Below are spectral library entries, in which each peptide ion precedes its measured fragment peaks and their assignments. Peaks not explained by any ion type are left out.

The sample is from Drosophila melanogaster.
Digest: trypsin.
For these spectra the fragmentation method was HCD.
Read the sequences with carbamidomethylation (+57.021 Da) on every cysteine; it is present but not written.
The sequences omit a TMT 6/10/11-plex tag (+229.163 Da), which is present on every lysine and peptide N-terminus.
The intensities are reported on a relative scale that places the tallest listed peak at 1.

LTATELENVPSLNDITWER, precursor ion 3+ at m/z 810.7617
ion at 102.0555, 0.162 E immonium
ion at 157.0974, 0.117 int. PS-CO
ion at 158.0925, 0.070 y1-NH3
ion at 159.0918, 0.182 W immonium
ion at 167.0817, 0.152 int. PS-H2O
ion at 173.1287, 0.064 int. SL-CO
ion at 175.1191, 0.346 y1
ion at 185.0922, 0.170 int. PS
ion at 197.1288, 0.050 int. VP
ion at 201.1237, 0.068 int. SL
ion at 215.1393, 0.093 int. IT
ion at 225.1233, 0.049 int. EL-H2O
ion at 226.0823, 0.122 int. EN-H2O
ion at 230.0772, 0.083 int. ND
ion at 230.1704, 0.384 whole tag
ion at 243.1340, 0.091 int. EL
ion at 244.0930, 0.045 int. EN
ion at 280.1657, 0.082 int. PSL-H2O
ion at 287.1350, 0.053 y2-NH3
ion at 288.1337, 0.053 int. TW
ion at 298.1759, 0.037 int. PSL
ion at 304.1613, 0.058 y2
ion at 315.2594, 0.123 a1
ion at 343.1612, 0.120 int. ENV
ion at 343.2542, 0.260 b1
ion at 412.2187, 0.070 int. PSLN
ion at 430.1931, 0.041 int. SLND
ion at 444.3020, 0.250 b2
ion at 473.2144, 0.076 y3-NH3
ion at 487.3437, 0.060 a3
ion at 490.2400, 0.070 y3
ion at 515.3396, 0.306 b3
ion at 527.2465, 0.169 int. PSLND
ion at 588.3934, 0.052 a4
ion at 591.2887, 0.105 y4
ion at 598.3766, 0.193 b4-H2O
ion at 616.3869, 0.283 b4
ion at 704.3727, 0.258 y5
ion at 717.4351, 0.173 a5
ion at 727.4194, 0.153 b5-H2O
ion at 745.4299, 1.000 b5
ion at 819.3989, 0.040 y6
ion at 830.5181, 0.043 a6
ion at 858.5143, 0.270 b6
ion at 933.4436, 0.093 y7
ion at 959.5609, 0.044 a7
ion at 987.5572, 0.194 b7
ion at 1046.5258, 0.042 y8
ion at 1101.5980, 0.071 b8
ion at 1133.5603, 0.068 y9
ion at 1230.6117, 0.260 y10
Assignment confidence: almost certain, 99%

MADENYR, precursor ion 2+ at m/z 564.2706
ion at 102.0554, 0.104 E immonium
ion at 112.0873, 0.175 R-NH3 immonium
ion at 136.0758, 0.665 Y immonium
ion at 158.0923, 0.357 y1-NH3
ion at 175.1190, 0.782 y1
ion at 230.1704, 1.000 whole tag
ion at 321.1554, 0.193 y2-NH3
ion at 338.1819, 0.124 y2
ion at 359.1205, 0.085 int. DEN
ion at 361.2106, 0.173 b1
ion at 432.2482, 0.147 b2
ion at 547.2745, 0.449 b3
ion at 581.2671, 0.199 y4
ion at 676.3183, 0.105 b4
ion at 762.3660, 0.076 a5
ion at 790.3600, 0.088 b5
Assignment confidence: almost certain, 99%

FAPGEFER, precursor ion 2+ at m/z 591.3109
ion at 102.0554, 0.097 E immonium
ion at 112.0873, 0.111 R-NH3 immonium
ion at 120.0811, 0.658 F immonium
ion at 155.0816, 0.273 int. PG
ion at 158.0926, 0.149 y1-NH3
ion at 175.1191, 0.708 y1
ion at 187.0716, 0.046 int. GE
ion at 226.1187, 0.106 int. APG
ion at 230.1704, 1.000 whole tag
ion at 249.1234, 0.167 int. EF-CO
ion at 259.1078, 0.037 int. EF-H2O
ion at 277.1183, 0.160 int. EF
ion at 284.1242, 0.503 int. PGE
ion at 287.1353, 0.080 y2-NH3
ion at 304.1616, 0.070 y2
ion at 334.1399, 0.058 int. GEF
ion at 349.2435, 0.316 a1
ion at 355.1613, 0.067 int. APGE
ion at 377.2384, 0.501 b1
ion at 403.1972, 0.097 y7^2+
ion at 420.2805, 0.136 a2
ion at 431.1925, 0.174 int. PGEF
ion at 434.2034, 0.080 y3-NH3
ion at 448.2758, 0.444 b2
ion at 451.2300, 0.159 y3
ion at 560.2351, 0.105 int. PGEFE
ion at 602.3499, 0.173 b4
ion at 703.3983, 0.144 a5
ion at 717.3204, 0.139 y6-NH3
ion at 731.3928, 0.209 b5
ion at 734.3468, 0.179 y6
ion at 788.3583, 0.057 y7-NH3
ion at 805.3852, 0.100 y7
Assignment confidence: almost certain, 99%

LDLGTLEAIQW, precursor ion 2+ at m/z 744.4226
ion at 102.0555, 0.181 E immonium
ion at 159.0919, 0.253 W immonium
ion at 205.0971, 0.191 y1
ion at 230.1703, 1.000 whole tag
ion at 315.1452, 0.773 y2-H2O
ion at 315.2594, 0.321 a1
ion at 316.1291, 0.337 y2-NH3
ion at 343.2538, 0.336 b1
ion at 458.2810, 0.950 b2
ion at 571.3660, 0.276 b3
ion at 628.3886, 0.693 b4
ion at 701.4401, 0.336 a5
ion at 711.4263, 0.469 b5-H2O
ion at 729.4348, 0.903 b5
ion at 842.5192, 0.240 b6
ion at 971.5617, 0.425 b7
Assignment confidence: almost certain, 99%

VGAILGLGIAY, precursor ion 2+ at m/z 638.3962
ion at 136.0758, 0.254 Y immonium
ion at 143.1180, 0.378 int. LG-CO
ion at 171.1129, 0.243 int. LG
ion at 182.0813, 0.394 y1
ion at 230.1702, 0.335 whole tag
ion at 253.1185, 0.146 y2
ion at 301.2442, 0.108 a1
ion at 329.2380, 0.101 b1
ion at 386.2598, 0.249 b2
ion at 429.3027, 0.203 a3
ion at 457.2967, 0.853 b3
ion at 542.3867, 0.214 a4
ion at 570.3814, 0.962 b4
ion at 683.4654, 0.387 b5
ion at 740.4858, 1.000 b6
ion at 825.5794, 0.125 a7
ion at 853.5732, 0.158 b7
ion at 910.5925, 0.148 b8
Assignment confidence: almost certain, 99%